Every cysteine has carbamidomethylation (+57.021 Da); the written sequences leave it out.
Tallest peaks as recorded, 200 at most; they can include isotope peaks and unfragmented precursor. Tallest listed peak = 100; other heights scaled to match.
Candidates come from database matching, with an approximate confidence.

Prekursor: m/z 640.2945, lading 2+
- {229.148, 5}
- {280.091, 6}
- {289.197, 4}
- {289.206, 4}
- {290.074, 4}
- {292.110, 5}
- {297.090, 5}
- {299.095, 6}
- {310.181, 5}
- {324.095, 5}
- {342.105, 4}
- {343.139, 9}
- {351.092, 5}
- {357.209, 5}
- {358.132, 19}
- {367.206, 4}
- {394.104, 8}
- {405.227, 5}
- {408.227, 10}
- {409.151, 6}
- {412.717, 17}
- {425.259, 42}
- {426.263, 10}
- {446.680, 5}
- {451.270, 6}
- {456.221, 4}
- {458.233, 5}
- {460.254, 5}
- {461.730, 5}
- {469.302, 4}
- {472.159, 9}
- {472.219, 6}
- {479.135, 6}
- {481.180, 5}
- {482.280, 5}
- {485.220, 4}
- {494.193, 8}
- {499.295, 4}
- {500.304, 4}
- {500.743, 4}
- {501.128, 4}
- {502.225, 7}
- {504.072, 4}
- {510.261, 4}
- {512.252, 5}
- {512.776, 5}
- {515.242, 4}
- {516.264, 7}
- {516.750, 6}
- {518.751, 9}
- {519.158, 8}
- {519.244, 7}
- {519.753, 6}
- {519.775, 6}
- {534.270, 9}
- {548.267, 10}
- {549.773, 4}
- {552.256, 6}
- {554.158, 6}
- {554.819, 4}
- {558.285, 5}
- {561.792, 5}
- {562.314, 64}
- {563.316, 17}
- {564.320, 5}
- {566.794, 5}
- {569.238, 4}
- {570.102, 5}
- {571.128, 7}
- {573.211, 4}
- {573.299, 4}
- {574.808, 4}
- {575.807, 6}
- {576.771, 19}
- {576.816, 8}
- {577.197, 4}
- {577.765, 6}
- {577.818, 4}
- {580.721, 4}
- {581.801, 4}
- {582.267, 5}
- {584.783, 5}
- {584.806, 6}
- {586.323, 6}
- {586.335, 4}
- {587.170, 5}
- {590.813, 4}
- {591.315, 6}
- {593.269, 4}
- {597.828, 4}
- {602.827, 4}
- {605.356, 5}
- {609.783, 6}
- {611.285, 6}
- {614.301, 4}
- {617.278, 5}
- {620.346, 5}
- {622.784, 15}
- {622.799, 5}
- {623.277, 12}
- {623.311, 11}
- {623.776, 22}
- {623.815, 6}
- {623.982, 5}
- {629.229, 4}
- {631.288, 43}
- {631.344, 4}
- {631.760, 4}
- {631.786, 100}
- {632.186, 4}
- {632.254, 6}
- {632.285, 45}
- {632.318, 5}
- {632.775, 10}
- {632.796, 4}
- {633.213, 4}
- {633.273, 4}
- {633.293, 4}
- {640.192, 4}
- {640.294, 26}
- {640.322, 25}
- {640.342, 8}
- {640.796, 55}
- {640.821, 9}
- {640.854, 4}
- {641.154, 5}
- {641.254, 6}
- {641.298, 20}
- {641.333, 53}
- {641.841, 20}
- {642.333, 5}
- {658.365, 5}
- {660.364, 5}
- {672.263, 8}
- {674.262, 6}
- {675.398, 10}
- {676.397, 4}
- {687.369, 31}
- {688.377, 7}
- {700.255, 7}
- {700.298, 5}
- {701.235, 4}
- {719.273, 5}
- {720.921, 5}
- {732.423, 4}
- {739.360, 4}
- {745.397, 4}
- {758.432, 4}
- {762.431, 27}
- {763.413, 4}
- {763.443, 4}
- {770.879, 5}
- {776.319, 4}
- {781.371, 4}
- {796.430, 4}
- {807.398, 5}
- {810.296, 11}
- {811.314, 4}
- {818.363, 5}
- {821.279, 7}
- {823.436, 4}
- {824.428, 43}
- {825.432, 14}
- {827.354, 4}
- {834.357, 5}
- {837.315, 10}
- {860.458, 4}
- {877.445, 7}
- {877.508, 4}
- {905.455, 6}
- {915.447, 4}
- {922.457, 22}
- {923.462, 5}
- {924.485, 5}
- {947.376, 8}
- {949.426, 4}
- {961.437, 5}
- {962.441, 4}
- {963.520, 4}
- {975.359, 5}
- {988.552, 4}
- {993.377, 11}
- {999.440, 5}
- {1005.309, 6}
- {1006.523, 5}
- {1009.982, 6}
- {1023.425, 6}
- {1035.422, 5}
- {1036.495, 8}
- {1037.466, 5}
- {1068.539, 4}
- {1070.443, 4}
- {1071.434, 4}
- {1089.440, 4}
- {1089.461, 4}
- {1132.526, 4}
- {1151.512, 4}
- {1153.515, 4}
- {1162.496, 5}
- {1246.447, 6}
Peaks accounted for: {"358.132": "b3", "408.227": "y3-NH3", "425.259": "y3", "426.263": "y3 isotope", "461.730": "y7^2", "501.128": "b4-NH3", "518.751": "y8^2", "562.314": "y4", "563.316": "y4 isotope", "564.320": "y4 2nd isotope", "587.170": "b5-H2O", "631.288": "p-H2O^2", "631.786": "p-NH3^2", "632.285": "p-NH3^2 isotope", "640.294": "p^2", "658.365": "y5-NH3", "675.398": "y5", "676.397": "y5 isotope", "700.255": "b6-H2O", "701.235": "b6-NH3", "745.397": "y6-NH3", "762.431": "y6", "837.315": "b7-H2O", "922.457": "y7", "923.462": "y7 isotope", "975.359": "b8-NH3", "1036.495": "y8", "1151.512": "y9"}
Peptide call: QDNCSLHHLR
Probability correct: 0.99
Modified residues: only the fixed ones | Molecular formula: C51H82N20O17S | Theoretical neutral mass: 1278.5888 Da | Error: -11.2 ppm | Intensity explained: 31% | Bond coverage: 7 of 9 | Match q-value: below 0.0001 | Order taken from the database: H8-R10

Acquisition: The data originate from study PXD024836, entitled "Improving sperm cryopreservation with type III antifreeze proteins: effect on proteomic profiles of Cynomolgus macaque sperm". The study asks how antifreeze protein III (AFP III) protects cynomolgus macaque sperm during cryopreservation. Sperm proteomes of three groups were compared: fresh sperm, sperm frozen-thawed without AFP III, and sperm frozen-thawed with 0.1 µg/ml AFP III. Recorded for this sample: organism: Macaca fascicularis; material: sperm. The enzyme used for digestion was trypsin. Data were collected on timsTOF Pro.